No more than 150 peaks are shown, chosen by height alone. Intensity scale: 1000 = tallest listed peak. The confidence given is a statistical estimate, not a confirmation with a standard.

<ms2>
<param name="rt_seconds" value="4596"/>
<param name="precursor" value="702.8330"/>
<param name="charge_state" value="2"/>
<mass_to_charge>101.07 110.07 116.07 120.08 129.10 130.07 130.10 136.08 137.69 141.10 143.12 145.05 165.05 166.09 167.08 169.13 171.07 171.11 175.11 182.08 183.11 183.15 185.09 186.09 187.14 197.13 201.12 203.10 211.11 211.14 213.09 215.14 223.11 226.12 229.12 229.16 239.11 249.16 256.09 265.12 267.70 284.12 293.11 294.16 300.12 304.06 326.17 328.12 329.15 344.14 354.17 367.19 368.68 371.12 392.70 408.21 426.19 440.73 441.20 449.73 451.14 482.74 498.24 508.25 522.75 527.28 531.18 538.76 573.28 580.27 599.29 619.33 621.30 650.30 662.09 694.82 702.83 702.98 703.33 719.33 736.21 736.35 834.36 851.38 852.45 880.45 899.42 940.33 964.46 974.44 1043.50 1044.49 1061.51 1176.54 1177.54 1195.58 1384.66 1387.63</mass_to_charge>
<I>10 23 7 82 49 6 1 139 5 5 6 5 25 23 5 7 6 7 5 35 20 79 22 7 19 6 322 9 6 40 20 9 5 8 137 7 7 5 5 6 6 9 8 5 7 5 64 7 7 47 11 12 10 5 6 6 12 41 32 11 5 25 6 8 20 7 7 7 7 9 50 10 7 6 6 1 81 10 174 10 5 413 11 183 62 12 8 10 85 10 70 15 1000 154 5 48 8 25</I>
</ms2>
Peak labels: 182.08 y1, 329.15 y2, 599.29 y4, 736.35 y5, 368.68 y5(2+), 851.38 y6, 426.19 y6(2+), 964.46 y7, 482.74 y7(2+), 1061.51 y8, 1176.54 y9, 229.12 b2, 344.14 b3, 538.76 b9(2+), 719.33 y5-17, 834.36 y6-17, 1043.50 y8-18, 522.75 y8-17(2+), 580.27 y9-17(2+), 211.11 b2-18, 201.12 a2, 702.83 precursor(2+), 183.15 internal PL-28, 185.09 internal DP-28, 211.14 internal PL, 213.09 internal DP, 326.17 internal LDP, 408.21 internal HRN, 619.33 internal PLDHR, 110.07 H immonium, 120.08 F immonium, 136.08 Y immonium, 1177.54 y9+i
First choice: DLDPLDHRNFY
Conf.: secure
Elemental formula: C63H89N17O20
Theoretical neutral mass: 1403.6470 Da
Mass error: +3.2 ppm
Bonds covered: 8 of 10
Taxon: Homo sapiens
Observed mass: 1403.651 Da
Order not fixed by the main ion series: D1-L2, R8-N9

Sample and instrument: Source species: Homo sapiens. Sample conditions: extract: MHC class I immunoprecipitated peptides. Enzyme: none (no digestion step). The spectra were recorded on orbitrap.